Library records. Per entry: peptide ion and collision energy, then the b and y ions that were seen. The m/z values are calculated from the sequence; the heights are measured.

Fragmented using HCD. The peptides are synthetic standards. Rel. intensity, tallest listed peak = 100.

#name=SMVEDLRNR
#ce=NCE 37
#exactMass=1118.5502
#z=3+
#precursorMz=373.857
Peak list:
175.119:30 = y1
219.080:7 = b2
223.135:3 = y3++
279.677:100 = y4++
289.162:14 = y2
337.191:14 = y5++
401.712:11 = y6++
451.246:28 = y7++
516.766:3 = y8++
558.347:2 = y4
673.374:2 = y5

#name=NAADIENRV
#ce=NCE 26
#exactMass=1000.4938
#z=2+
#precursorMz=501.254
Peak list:
186.087:53 = b2
257.124:18 = b3
274.187:2 = y2
315.682:1 = y5++
372.151:14 = b4
388.230:12 = y3
408.714:2 = y7++
442.715:1 = b8++
444.233:2 = y8++
485.235:3 = b5
517.273:34 = y4
630.357:31 = y5
745.384:76 = y6
816.421:100 = y7
887.458:6 = y8

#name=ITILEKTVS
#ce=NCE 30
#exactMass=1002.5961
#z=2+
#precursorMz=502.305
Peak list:
106.050:19 = y1
205.118:7 = y2
215.139:100 = b2
328.223:11 = b3
338.697:4 = y6++
395.239:9 = y7++
400.250:3 = b7++
434.261:27 = y4
445.763:3 = y8++
563.304:56 = y5
570.350:3 = b5
676.388:80 = y6
698.445:5 = b6
789.472:68 = y7
799.492:23 = b7
890.519:34 = y8
898.561:3 = b8

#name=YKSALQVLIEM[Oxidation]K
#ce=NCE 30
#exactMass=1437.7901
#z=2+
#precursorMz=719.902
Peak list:
147.113:11 = y1
292.166:73 = b2
294.148:35 = y2
379.198:20 = b3
423.191:22 = y3
450.235:10 = b4
536.275:28 = y4
563.319:15 = b5
638.371:38 = y11++
649.359:30 = y5
691.377:11 = b6
748.427:24 = y6
790.446:14 = b7
876.486:23 = y7
903.530:18 = b8
989.570:24 = y8
1016.614:15 = b9
1060.607:20 = y9
1145.656:12 = b10
1147.639:100 = y10
1275.734:1 = y11
1292.692:2 = b11

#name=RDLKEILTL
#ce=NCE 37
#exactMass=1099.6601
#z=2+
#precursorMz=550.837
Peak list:
132.102:17 = y1
233.150:67 = y2
257.161:2 = b4++
272.135:16 = b2
321.682:23 = b5++
346.234:2 = y3
378.224:41 = b6++
385.219:22 = b3
434.766:7 = b7++
485.290:5 = b8++
513.314:35 = b4
642.357:100 = b5
755.441:72 = b6
868.525:31 = b7
969.573:2 = b8

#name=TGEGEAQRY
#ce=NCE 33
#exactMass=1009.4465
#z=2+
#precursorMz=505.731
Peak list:
159.076:47 = b2
182.081:14 = y1
288.119:11 = b3
338.182:9 = y2
345.140:3 = b4
466.241:18 = y3
537.278:49 = y4
666.321:17 = y5
723.342:100 = y6
852.385:31 = y7
909.406:33 = y8

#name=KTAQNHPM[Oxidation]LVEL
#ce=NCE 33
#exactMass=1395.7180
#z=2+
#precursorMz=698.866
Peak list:
132.102:9 = y1
230.150:7 = b2
261.145:6 = y2
301.187:2 = b3
340.677:7 = b6++
389.204:8 = b7++
429.246:11 = b4
462.721:100 = b8++
519.263:73 = b9++
543.289:4 = b5
568.798:30 = b10++
633.319:17 = b11++
680.347:56 = b6
717.385:11 = y6
777.400:2 = b7
924.436:3 = b8
968.487:1 = y8
1037.520:5 = b9
1136.588:4 = b10
1167.583:3 = y10
1268.630:2 = y11

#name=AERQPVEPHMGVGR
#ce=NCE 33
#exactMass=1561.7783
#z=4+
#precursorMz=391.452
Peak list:
175.119:13 = y1
201.087:6 = b2
232.140:9 = y2
243.127:6 = b4++
260.139:3 = y5++
291.653:10 = b5++
328.668:63 = y6++
331.209:5 = y3
341.188:2 = b6++
357.188:27 = b3
360.187:4 = y10+++
377.195:46 = y7++
388.230:78 = y4
441.716:2 = y8++
454.235:1 = b8++
454.907:3 = y12+++
485.247:50 = b4
491.250:3 = y9++
497.921:4 = y13+++
519.271:100 = y5
539.777:2 = y10++
656.330:28 = y6
666.330:1 = b12++
681.368:3 = b6
753.382:25 = y7
810.410:2 = b7
882.425:4 = y8

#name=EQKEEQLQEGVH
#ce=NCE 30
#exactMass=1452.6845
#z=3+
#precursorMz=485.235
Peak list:
156.077:100 = y1
255.145:11 = y2
258.108:13 = b2
285.138:7 = y5++
312.167:36 = y3
341.680:5 = y6++
386.203:4 = b3
386.677:4 = b6++
441.209:58 = y4
515.246:11 = b4
569.268:40 = y5
598.799:18 = y10++
682.352:29 = y6
772.347:11 = b6

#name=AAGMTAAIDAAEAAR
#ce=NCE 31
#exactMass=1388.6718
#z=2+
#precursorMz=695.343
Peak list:
143.081:11 = b2
175.119:9 = y1
200.103:55 = b3
246.156:4 = y2
317.193:13 = y3
331.143:10 = b4
432.191:21 = b5
446.236:8 = y4
503.228:15 = b6
517.273:14 = y5
574.265:11 = b7
588.310:41 = y6
687.349:3 = b8
703.337:84 = y7
802.376:2 = b9
816.421:84 = y8
887.458:100 = y9
958.495:80 = y10
1059.543:83 = y11
1190.583:4 = y12
1247.605:10 = y13